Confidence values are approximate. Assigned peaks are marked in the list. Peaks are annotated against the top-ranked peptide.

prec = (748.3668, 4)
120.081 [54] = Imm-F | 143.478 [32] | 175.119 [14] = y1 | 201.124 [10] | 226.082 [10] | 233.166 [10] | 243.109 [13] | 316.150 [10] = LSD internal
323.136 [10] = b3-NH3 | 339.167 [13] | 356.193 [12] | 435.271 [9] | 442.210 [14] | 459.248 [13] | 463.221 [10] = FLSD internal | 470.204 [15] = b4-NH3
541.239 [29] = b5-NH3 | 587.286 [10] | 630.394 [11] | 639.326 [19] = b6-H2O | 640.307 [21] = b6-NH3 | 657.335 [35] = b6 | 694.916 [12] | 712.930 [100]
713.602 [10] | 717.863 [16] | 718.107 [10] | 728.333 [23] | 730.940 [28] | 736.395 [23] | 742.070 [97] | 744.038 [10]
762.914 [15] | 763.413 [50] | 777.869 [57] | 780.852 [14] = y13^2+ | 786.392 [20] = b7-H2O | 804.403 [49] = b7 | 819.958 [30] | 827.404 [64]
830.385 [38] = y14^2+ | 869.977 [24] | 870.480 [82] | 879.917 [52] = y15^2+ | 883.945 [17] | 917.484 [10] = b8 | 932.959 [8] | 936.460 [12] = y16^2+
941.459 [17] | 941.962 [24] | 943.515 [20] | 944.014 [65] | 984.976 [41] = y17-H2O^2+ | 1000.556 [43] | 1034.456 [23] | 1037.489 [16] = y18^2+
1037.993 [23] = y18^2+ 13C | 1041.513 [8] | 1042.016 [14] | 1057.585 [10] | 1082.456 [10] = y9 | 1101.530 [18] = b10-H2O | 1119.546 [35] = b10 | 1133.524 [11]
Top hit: QPNFAVFLSDIVVNAH[Carbamidomethyl]VSGEC[Carbamidomethyl]ETMLR
Posterior probability: 30%

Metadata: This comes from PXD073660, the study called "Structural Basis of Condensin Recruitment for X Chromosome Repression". Source species: Caenorhabditis elegans. Sample conditions: treatment: BS3 cross-linking; dose: 0.5 mM BS3; extract: in-gel trypsin digest of cross-linked bands. Proteins were proteolysed with trypsin. The mass spectrometer used for acquisition was Orbitrap Ascend.